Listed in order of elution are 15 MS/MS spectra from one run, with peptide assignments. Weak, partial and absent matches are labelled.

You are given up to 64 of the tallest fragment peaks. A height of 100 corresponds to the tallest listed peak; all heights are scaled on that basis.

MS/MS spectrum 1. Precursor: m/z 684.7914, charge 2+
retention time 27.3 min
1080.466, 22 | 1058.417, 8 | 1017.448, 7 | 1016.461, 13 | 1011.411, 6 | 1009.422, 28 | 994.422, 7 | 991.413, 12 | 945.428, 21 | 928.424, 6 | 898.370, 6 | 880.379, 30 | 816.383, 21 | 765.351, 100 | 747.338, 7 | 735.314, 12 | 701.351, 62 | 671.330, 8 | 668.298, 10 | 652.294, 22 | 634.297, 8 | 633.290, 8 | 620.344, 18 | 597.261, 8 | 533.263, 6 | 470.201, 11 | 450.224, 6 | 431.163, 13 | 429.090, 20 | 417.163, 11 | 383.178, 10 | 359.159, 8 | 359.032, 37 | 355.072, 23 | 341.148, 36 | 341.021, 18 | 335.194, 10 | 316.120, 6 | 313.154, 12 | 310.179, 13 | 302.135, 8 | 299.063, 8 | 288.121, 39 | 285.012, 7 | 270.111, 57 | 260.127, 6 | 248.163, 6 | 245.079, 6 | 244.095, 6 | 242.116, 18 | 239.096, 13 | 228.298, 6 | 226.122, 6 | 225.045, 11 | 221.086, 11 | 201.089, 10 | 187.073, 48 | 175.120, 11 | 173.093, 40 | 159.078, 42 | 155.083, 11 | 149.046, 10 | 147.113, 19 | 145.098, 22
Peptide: DATAEDPAM(ox)DSTK with an M+1 precursor (99%)
Formula: C53H86N14O26S
Theoretical neutral mass: 1366.5558 Da
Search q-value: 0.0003
Protein: Protein CDV3 homolog (A0A8R2QX23)
Protein positions: 94-106
Fragment assignments: y7+ 765.351 | y7-CH4SO+ 701.351 | b3-H2O+ 270.111 | b2+ 187.073 | a2+ 159.078 | int AT 173.093 | b3+ 288.121 | b4-H2O+ 341.148 | y8+ 880.379 | y9+ 1009.422 | int AT-CO 145.098 | y10+ 1080.466 | parent-CH4SO++ 652.294 | y9-CH4SO+ 945.428 | y8-CH4SO+ 816.383 | y1+ 147.113 | y10-CH4SO+ 1016.461 | int DPAM(ox) 431.163 | y9-H2O+ 991.413 | int TAED 417.163 | int AT-H2O 155.083 | y3+ 335.194 | int AE 201.089 | y6+ 668.298 | y7++ 383.178 | int TAE 302.135 | y5+ 597.261 | b4+ 359.159 | y7-H2O+ 747.338 | y4+ 450.224 | y2+ 248.163 | a3+ 260.127 | y5-CH4SO+ 533.263 | int ED 245.079

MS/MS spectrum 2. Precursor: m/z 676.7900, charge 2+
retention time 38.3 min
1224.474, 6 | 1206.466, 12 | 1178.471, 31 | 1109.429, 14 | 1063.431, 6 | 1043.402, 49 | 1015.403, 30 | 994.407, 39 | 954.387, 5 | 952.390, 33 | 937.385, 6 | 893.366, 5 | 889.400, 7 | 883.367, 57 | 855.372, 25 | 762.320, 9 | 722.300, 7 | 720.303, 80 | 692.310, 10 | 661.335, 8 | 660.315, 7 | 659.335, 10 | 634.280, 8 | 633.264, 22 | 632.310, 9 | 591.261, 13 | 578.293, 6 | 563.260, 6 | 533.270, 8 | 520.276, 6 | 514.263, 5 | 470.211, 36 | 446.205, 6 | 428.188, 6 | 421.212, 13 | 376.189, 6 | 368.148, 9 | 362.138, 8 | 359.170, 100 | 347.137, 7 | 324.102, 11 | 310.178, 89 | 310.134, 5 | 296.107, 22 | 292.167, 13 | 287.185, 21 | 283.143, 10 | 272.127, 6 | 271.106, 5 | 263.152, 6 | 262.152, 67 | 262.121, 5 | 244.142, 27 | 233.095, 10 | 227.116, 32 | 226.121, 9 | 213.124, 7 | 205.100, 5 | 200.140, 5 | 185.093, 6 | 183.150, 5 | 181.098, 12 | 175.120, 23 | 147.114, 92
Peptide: SRN(deam)TMEYC(cam)YK (99%)
Formula: C56H85N15O20S2
Theoretical neutral mass: 1351.5537 Da
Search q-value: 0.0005
Fragment assignments: b3+ 359.170 | y1+ 147.114 | y2+ 310.178 | b6+ 720.303 | b7+ 883.367 | b8+ 1043.402 | y7+ 994.407 | y3+ 470.211 | b2-NH3+ 227.116 | a9+ 1178.471 | a8+ 1015.403 | b2+ 244.142 | a7+ 855.372 | int YC(cam)-CO 296.107 | y8+ 1109.429 | y2-H2O+ 292.167 | b5+ 591.261 | b9+ 1206.466 | int YC(cam) 324.102 | a6+ 692.310 | int TM 233.095 | y5+ 762.320 | int TME 362.138 | a5+ 563.260 | int TM-CO 205.100 | y6+ 893.366

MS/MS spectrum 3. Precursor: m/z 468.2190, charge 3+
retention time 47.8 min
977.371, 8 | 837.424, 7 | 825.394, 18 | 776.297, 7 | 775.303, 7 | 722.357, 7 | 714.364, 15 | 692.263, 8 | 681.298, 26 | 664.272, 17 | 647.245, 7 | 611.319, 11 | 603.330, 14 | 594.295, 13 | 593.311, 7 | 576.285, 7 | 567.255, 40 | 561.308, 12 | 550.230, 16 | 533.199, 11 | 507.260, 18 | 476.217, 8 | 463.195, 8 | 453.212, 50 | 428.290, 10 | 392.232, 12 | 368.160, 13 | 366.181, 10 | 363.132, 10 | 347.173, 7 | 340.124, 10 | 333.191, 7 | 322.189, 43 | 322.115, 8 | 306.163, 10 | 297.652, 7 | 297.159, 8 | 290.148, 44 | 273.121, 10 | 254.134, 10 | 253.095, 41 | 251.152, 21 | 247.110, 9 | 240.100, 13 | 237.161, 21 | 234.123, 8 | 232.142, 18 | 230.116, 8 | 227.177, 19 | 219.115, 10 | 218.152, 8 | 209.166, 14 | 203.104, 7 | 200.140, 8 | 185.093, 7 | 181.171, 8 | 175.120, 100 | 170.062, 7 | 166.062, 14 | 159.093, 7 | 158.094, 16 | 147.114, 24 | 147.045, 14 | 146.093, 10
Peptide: (fo)-IIHDSQNNYDR (85%) or something else (15%)
Formula: C58H87N19O22
Theoretical neutral mass: 1401.6273 Da
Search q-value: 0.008
Protein: Vitellogenin (A0A8R2M827)
Protein positions: 156-166
Fragment assignments: y1+ 175.120 | y3+ 453.212 | y2+ 290.148 | int HD 253.095 | y4+ 567.255 | y5+ 681.298 | int IH 251.152 | b2-H2O+ 237.161 | a2+ 227.177 | b4+ 507.260 | y5-NH3+ 664.272 | y4-NH3+ 550.230 | y1-NH3+ 158.094 | b5+ 594.295 | b3+ 392.232 | y2-NH3+ 273.121 | b4++ 254.134 | int IHD 366.181 | b5-H2O+ 576.285 | b6+ 722.357 | b5++ 297.652

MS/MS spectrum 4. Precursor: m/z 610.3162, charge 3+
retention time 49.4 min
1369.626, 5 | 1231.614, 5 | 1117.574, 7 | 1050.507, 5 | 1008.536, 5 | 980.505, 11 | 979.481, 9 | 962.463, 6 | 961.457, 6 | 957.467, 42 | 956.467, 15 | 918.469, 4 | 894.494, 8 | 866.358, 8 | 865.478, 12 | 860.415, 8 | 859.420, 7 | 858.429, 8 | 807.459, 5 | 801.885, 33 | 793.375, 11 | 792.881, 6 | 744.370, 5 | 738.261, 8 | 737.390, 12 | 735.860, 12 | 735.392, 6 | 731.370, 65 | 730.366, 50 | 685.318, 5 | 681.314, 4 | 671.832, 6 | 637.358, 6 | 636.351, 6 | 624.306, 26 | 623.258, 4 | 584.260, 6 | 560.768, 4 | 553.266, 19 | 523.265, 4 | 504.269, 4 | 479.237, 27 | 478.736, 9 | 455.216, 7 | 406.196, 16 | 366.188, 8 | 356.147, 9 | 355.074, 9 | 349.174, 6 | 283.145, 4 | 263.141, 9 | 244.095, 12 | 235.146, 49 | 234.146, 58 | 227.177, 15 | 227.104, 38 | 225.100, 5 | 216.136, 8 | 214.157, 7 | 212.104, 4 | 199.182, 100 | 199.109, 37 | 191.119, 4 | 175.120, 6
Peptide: LIDQQNHN(deam)KIAFGDSK (95%)
Formula: C79H125N23O27
Theoretical neutral mass: 1827.9115 Da
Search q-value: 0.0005
Fragment assignments: a2+ 199.182 | y2+ 234.146 | y14++ 801.885 | y6+ 624.306 | y5+ 553.266 | y4+ 406.196 | b2+ 227.177 | y7+ 737.390 | int DQ 244.095 | y8+ 865.478 | y13-NH3++ 735.860 | y14-NH3++ 793.375 | y9+ 980.505 | y2-H2O+ 216.136 | y15++ 858.429 | y10+ 1117.574 | y14-H2O++ 792.881 | y12-NH3++ 671.832 | y3+ 349.174 | y11+ 1231.614 | y13++ 744.370

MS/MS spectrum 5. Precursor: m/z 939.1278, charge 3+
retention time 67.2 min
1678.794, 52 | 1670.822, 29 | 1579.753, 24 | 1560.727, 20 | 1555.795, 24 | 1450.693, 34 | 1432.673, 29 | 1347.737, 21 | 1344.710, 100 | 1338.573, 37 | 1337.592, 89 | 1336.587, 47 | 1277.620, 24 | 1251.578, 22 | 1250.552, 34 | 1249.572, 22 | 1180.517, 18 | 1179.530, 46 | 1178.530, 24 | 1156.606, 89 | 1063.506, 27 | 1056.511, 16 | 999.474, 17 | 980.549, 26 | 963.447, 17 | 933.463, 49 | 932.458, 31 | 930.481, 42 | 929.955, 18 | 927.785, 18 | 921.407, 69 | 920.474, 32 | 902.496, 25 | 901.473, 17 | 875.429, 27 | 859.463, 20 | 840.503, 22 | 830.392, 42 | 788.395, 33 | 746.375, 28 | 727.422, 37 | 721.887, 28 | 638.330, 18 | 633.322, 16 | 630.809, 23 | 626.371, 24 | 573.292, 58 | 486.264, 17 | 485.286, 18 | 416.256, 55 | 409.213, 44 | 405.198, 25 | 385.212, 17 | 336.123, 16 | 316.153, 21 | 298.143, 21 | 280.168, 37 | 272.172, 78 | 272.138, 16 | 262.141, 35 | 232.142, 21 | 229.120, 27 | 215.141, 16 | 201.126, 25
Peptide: RDGLALTLSNDVQGDDGRPAYGD(-h2o)GKDK (30%) or something else (70%)
Fragment assignments: b11+ 1156.606 | y11++ 573.292 | parent-NH3+++ 933.463 | y16++ 830.392 | b7+ 727.422 | y2+ 262.141 | y9+ 932.458 | y14+ 1432.673 | b16+ 1670.822 | b25++ 1277.620 | b6+ 626.371 | b15+ 1555.795 | y12++ 630.809 | b8+ 840.503 | y15+ 1560.727 | b2+ 272.138

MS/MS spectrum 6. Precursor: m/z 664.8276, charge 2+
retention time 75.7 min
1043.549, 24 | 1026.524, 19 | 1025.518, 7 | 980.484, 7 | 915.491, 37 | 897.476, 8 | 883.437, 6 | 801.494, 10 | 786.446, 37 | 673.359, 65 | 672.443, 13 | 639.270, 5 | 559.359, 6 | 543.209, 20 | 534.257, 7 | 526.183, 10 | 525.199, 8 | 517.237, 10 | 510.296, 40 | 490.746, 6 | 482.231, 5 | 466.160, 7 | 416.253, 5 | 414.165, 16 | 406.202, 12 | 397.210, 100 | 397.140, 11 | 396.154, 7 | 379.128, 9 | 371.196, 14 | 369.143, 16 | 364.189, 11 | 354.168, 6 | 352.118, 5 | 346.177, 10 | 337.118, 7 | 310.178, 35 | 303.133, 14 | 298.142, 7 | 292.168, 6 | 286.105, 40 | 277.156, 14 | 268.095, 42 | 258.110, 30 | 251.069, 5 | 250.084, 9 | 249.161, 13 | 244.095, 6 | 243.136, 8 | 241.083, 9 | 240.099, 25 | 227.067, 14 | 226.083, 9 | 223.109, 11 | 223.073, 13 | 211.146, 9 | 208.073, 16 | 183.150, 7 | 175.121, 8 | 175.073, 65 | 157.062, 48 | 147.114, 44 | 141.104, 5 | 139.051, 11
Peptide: (ac)-DQQEIYISYK (50%) or something else (50%)
Fragment assignments: y3+ 397.210 | y5+ 673.359 | y1+ 147.114 | b2-H2O+ 268.095 | b2+ 286.105 | y4+ 510.296 | y6+ 786.446 | y7+ 915.491 | y2+ 310.178 | a2+ 258.110 | y8+ 1043.549 | b4+ 543.209 | y8-NH3+ 1026.524 | b3+ 414.165 | int QEI 371.196 | int IY 277.156 | int IY-CO 249.161 | int EIY 406.202 | b3-NH3+ 397.140 | int YIS 364.189 | b4-NH3+ 526.183 | int YIS-H2O 346.177 | y7-H2O+ 897.476 | int EI 243.136 | b4-H2O+ 525.199 | b3-H2O+ 396.154 | int QEIY 534.257 | y2-H2O+ 292.168 | b5-NH3+ 639.270

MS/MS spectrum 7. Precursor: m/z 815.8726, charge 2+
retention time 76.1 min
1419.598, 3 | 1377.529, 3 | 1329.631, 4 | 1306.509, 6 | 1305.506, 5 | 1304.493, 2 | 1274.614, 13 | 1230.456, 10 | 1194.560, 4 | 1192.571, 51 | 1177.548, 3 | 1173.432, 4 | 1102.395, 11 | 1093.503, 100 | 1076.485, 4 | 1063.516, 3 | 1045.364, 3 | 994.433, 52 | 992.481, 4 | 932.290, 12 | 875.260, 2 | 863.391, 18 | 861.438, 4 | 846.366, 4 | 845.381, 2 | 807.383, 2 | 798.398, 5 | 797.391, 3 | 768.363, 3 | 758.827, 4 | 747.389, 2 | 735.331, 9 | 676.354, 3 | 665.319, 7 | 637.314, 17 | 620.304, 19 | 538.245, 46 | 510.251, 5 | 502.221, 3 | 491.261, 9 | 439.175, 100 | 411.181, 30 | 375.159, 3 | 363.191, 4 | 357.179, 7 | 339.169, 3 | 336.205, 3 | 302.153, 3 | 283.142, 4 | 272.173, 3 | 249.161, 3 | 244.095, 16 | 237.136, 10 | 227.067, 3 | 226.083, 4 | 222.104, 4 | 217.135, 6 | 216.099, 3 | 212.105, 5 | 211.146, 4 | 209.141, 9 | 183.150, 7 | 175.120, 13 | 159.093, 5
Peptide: (fo)-SWHVVMQDESTQR (80%) or S(fo)WHVVMQDESTQR (10%)
Fragment assignments for the leading candidate: y9+ 1093.503 | b3+ 439.175 | y8+ 994.433 | y10+ 1192.571 | b4+ 538.245 | a3+ 411.181 | y5+ 620.304 | y7+ 863.391 | b5+ 637.314 | int QD 244.095 | y1+ 175.120 | int HV 237.136 | int HV-CO 209.141 | y4+ 491.261 | y6+ 735.331 | y11++ 665.319 | W immonium 159.093 | a4+ 510.251 | y9-NH3+ 1076.485 | y11+ 1329.631 | y7-NH3+ 846.366 | int QD-CO 216.099 | int HVV 336.205 | y7-H2O+ 845.381

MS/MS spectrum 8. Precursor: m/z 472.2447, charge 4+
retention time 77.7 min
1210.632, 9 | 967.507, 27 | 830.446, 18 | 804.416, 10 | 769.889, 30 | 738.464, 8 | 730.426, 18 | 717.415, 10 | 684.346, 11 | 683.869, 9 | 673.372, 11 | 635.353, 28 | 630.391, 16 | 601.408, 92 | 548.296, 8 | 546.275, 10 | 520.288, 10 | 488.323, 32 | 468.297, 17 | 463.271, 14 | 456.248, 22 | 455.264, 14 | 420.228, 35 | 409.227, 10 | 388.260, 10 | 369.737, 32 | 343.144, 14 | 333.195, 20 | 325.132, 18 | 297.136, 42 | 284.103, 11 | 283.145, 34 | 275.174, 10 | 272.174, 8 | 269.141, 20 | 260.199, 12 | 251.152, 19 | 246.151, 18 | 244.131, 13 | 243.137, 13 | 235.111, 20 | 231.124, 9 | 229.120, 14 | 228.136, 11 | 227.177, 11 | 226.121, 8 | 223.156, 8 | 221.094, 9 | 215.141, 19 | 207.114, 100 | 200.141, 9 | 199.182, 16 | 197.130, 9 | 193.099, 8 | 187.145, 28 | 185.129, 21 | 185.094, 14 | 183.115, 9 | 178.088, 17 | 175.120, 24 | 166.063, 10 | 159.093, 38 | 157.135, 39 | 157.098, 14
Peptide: IAYGDGVDKHTD(-h2o)LVSWK (50%) or IAYGDGVDKHT(-h2o)DLVSWK (35%) or something else (15%)
Protein: Low molecular mass lipoprotein PBMHP-12 (P09335)
Protein positions: 137-153
Fragment assignments for the leading candidate: a2+ 157.135 | W immonium 159.093 | y3+ 420.228 | y14++ 769.889 | y8+ 967.507 | y12+++ 456.248 | b2+ 185.129 | y2+ 333.195 | y4-H2O++ 251.152 | y7+ 830.446 | b13++ 684.346 | y12++ 683.869 | y10+ 1210.632

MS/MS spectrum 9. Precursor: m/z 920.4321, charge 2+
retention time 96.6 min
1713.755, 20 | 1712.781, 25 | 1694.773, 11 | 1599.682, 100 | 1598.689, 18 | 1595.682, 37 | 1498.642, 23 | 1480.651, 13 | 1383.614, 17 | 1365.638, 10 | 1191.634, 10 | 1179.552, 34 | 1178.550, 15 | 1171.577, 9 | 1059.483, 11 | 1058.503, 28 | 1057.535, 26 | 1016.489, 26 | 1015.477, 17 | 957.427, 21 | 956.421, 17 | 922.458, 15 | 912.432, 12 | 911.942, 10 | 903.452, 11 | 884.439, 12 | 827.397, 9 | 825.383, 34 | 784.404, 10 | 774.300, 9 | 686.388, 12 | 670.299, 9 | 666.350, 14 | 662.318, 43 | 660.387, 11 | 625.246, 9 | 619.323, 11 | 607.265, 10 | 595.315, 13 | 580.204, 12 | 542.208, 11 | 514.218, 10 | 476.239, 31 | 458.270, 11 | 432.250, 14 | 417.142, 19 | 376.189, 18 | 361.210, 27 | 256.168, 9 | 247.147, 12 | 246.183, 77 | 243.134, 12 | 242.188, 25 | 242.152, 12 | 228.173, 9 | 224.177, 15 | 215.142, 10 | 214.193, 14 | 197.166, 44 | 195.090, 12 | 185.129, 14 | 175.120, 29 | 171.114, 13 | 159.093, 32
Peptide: KITDD(-h2o)DLTMYWDDVK (35%) or KITDDD(-h2o)LTMYWDDVK (35%) or KITD(-h2o)DDLTMYWDDVK (5%) or KITDDDLT(-h2o)MYWDDVK (5%) or something else (20%)
Fragment assignments for the leading candidate: y2+ 246.183 | y5+ 662.318 | y6+ 825.383 | W immonium 159.093 | y4+ 476.239 | y3+ 361.210 | b2+ 242.188 | int WDD 417.142 | y13+ 1598.689 | b9+ 1015.477 | y7+ 956.421 | b2-H2O+ 224.177 | b10+ 1178.550 | a2+ 214.193 | b8+ 884.439 | int YWDD 580.204 | b4+ 458.270 | b6+ 670.299 | y2-H2O+ 228.173

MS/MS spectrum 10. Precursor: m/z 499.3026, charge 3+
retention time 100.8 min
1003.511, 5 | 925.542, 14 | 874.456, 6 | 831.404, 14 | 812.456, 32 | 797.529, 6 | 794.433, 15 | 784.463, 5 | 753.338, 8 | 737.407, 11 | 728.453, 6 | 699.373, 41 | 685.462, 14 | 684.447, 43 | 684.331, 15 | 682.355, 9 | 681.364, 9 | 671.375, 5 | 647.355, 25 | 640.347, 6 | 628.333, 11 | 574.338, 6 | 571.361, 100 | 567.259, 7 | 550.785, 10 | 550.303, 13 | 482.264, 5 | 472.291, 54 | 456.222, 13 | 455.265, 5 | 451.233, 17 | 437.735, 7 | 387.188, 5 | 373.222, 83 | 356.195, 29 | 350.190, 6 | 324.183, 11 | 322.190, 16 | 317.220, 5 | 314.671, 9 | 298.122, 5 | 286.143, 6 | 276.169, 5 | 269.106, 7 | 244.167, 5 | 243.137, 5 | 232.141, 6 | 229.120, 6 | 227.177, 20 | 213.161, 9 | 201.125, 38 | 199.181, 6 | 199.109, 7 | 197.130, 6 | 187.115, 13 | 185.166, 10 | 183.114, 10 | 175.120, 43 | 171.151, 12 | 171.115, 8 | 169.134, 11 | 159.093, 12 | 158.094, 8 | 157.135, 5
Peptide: (ac)-KDTIQALIVVPTR (90%)
Formula: C67H118N18O20
Theoretical neutral mass: 1494.8770 Da
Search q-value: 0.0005
Protein: RNA helicase (A0A8R2LZM7)
Protein positions: 123-135
Fragment assignments: y5+ 571.361 | y3+ 373.222 | y4+ 472.291 | y1+ 175.120 | y6+ 684.447 | b6+ 699.373 | b7+ 812.456 | y3-NH3+ 356.195 | int LI 227.177 | b8+ 925.542 | y3++ 187.115 | int VP-CO 169.134 | b5+ 628.333 | int IV-CO 185.166 | b5++ 314.671 | b6-H2O+ 681.364 | int IV 213.161 | y1-NH3+ 158.094 | b1+ 171.115 | int PT 199.109 | int VP 197.130 | int LI-CO 199.181 | b6++ 350.190 | b2+ 286.143 | y7+ 797.529 | a6+ 671.375 | b3+ 387.188 | y4-NH3+ 455.265 | a7+ 784.463 | b4-H2O+ 482.264 | y2+ 276.169

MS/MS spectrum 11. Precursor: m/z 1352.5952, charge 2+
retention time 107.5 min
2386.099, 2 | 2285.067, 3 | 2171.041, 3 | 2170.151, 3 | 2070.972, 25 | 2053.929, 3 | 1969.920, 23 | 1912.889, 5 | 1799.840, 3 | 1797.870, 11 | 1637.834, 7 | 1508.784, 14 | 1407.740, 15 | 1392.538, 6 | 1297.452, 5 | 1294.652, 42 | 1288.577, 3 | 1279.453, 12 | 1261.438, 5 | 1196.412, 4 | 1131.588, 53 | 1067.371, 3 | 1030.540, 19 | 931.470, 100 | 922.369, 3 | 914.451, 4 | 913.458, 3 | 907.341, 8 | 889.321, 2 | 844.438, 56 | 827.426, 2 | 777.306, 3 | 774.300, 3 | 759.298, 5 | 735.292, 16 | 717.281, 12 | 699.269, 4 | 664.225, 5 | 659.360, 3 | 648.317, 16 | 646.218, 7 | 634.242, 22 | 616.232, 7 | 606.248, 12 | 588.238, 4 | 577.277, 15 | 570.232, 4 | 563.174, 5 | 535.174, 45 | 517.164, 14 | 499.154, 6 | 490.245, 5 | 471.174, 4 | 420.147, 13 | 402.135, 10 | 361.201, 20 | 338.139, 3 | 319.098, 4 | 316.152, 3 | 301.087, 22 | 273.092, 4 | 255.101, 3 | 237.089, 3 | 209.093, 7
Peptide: (ac)-M(ox)ETDVTGDC(cam)ETLYTVSPVASEWR (75%) or something else (25%)
Fragment assignments: y8+ 931.470 | y7+ 844.438 | y10+ 1131.588 | b4+ 535.174 | y11+ 1294.652 | y18+ 2070.972 | y17+ 1969.920 | b5+ 634.242 | b2-H2O+ 301.087 | y2+ 361.201 | y9+ 1030.540 | b6+ 735.292 | y5+ 648.317 | y4+ 577.277 | y12+ 1407.740 | y13+ 1508.784 | b4-H2O+ 517.164 | b3+ 420.147 | b6-H2O+ 717.281 | b11-H2O+ 1279.453 | a5+ 606.248 | y15+ 1797.870 | b3-H2O+ 402.135 | b8+ 907.341 | b5-H2O+ 616.232 | y14+ 1637.834 | b12-H2O+ 1392.538 | y16+ 1912.889 | y3+ 490.245 | b2+ 319.098 | b4-CH4SO+ 471.174 | b10+ 1196.412 | y8-NH3+ 914.451 | b2-CH4SO+ 255.101 | b9+ 1067.371 | b7-H2O+ 774.300 | y8-H2O+ 913.458 | y20+ 2285.067 | y18-NH3+ 2053.929 | int TDV 316.152 | y21+ 2386.099

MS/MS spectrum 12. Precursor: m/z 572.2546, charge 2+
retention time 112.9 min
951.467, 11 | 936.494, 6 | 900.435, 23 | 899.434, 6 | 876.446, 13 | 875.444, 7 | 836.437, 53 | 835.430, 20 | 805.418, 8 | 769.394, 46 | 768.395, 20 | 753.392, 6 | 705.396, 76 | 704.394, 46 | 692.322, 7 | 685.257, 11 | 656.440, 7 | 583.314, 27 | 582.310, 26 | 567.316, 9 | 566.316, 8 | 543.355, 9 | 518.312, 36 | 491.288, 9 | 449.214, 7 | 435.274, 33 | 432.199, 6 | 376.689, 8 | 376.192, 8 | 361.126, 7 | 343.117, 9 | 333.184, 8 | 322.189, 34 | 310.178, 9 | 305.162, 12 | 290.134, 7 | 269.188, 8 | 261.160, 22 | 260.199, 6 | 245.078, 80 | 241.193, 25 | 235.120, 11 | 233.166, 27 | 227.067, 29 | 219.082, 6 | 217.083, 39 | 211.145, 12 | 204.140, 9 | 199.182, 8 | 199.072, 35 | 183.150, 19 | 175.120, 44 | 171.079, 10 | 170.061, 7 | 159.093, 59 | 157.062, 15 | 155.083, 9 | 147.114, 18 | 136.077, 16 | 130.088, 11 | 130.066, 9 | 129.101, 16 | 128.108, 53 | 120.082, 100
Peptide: (ac)-SDMWM(ox)IFR (80%) or something else (20%)
Fragment assignments: F immonium 120.082 | b2+ 245.078 | W immonium 159.093 | y5-CH4SO+ 704.394 | y1+ 175.120 | a2+ 217.083 | y4-CH4SO+ 518.312 | y2+ 322.189 | y3+ 435.274 | b2-H2O+ 227.067 | y4+ 582.310 | y6-CH4SO+ 835.430 | y5+ 768.395 | y2-NH3+ 305.162 | y6+ 899.434

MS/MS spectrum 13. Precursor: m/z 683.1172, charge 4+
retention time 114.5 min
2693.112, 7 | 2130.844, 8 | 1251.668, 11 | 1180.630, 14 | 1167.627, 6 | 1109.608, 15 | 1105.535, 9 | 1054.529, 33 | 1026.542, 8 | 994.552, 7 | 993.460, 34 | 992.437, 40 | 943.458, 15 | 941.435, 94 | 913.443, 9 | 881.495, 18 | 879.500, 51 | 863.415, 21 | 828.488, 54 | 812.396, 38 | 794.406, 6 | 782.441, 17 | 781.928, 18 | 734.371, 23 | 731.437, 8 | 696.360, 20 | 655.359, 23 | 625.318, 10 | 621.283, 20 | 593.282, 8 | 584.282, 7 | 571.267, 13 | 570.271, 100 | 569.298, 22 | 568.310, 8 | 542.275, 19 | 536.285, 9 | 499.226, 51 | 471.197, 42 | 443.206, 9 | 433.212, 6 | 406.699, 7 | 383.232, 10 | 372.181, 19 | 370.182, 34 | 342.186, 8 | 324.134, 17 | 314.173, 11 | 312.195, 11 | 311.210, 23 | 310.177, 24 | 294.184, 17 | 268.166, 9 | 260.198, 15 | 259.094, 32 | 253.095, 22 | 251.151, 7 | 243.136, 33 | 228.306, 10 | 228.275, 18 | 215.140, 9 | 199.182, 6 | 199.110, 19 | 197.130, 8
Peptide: HDAFVLEEILPTLAADLK(cam)ASVEYK (70%) or something else (30%)
Fragment assignments: b5+ 570.271 | b8+ 941.435 | b4+ 471.197 | b7+ 812.396 | b9+ 1054.529 | y2+ 310.177 | b2+ 253.095 | int PTLAAD 569.298 | y6+ 696.360 | a5+ 542.275 | int LEE 372.181 | y14++ 781.928 | int LPT-H2O 294.184 | b3+ 324.134 | y10+ 1180.630 | y11+ 1251.668 | int LPT 312.195 | int PTLA 383.232 | y5+ 625.318 | a8+ 913.443 | a4+ 443.206 | y8+ 994.552 | b7++ 406.699 | b10+ 1167.627 | int DAFV 433.212

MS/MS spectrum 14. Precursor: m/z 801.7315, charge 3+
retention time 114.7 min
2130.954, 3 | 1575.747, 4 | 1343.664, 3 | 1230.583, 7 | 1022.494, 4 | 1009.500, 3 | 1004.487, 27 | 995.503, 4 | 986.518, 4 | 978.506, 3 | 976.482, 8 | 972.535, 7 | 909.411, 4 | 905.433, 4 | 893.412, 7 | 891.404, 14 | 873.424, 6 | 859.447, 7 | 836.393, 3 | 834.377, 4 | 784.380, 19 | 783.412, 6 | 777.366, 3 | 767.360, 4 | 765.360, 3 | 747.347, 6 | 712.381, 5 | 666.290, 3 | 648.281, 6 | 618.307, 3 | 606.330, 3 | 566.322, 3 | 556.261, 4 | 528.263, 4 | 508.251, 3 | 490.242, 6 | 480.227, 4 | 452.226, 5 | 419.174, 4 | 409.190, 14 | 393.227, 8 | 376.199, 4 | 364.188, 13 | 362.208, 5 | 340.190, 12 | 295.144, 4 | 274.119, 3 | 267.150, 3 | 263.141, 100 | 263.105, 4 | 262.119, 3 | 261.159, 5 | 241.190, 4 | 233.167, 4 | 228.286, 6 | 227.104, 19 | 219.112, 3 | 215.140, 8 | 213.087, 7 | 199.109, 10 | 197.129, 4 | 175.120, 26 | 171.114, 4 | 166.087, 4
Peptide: no confident match

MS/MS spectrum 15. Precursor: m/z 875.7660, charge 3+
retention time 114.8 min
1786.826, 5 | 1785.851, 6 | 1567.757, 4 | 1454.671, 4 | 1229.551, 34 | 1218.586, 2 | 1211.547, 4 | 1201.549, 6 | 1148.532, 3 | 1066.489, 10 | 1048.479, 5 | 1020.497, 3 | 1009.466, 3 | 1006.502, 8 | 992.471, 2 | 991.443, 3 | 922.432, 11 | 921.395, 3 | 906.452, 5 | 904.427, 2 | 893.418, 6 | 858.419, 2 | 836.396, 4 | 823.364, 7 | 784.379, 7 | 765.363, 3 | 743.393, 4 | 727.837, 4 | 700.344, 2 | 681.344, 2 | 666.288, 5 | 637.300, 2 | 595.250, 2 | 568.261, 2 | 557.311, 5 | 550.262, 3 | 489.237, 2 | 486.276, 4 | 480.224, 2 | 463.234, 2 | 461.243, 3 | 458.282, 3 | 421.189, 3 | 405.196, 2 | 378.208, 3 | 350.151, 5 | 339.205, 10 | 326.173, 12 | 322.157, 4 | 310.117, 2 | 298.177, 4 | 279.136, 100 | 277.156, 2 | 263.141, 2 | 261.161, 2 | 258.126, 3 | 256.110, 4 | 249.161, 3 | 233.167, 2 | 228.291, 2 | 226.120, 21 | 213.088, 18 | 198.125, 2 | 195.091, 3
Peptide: (ac)-EALGHSGEVSGYPQLFAWYIVPY (50%) or something else (50%)
Fragment assignments: y2+ 279.136 | b12+ 1229.551 | int PQ 226.120 | b9+ 922.432 | b11+ 1066.489 | int PQL 339.205 | b8+ 823.364 | b15++ 784.379 | b17+ 1785.851 | int PQLFA 557.311 | int WY 350.151 | b11-H2O+ 1048.479 | int WY-CO 322.157 | b12-H2O+ 1211.547 | int PQLF 486.276 | b14+ 1454.671 | int PQLFAW 743.393 | b14++ 727.837 | b15+ 1567.757 | int AW 258.126 | y3+ 378.208 | b5+ 550.262 | b10+ 1009.466 | int YI-CO 249.161 | b10-H2O+ 991.443 | int AWY 421.189 | int GH 195.091 | b6+ 637.300 | b9-H2O+ 904.427 | int FAWY 568.261 | int YI 277.156 | int FAW 405.196 | int WYI 463.234 | int PQ-CO 198.125 | int LF-CO 233.167 | int LF 261.161

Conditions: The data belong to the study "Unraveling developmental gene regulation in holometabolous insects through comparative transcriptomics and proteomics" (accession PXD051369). Sample species: Bombyx mori. Cryo-milled whole animals lysed in LDS/DTT, short NuPAGE gel run, in-gel trypsin digestion, C18 StageTips; 50 cm C18 nanoLC, Orbitrap Exploris 480, positive mode, top-20 DDA; MaxQuant LFQ. Sample details: material: whole animal; time: egg, freshly laid (white); stage: egg. Enzyme: trypsin. Mass spectrometer Orbitrap Exploris 480, fragmentation HCD.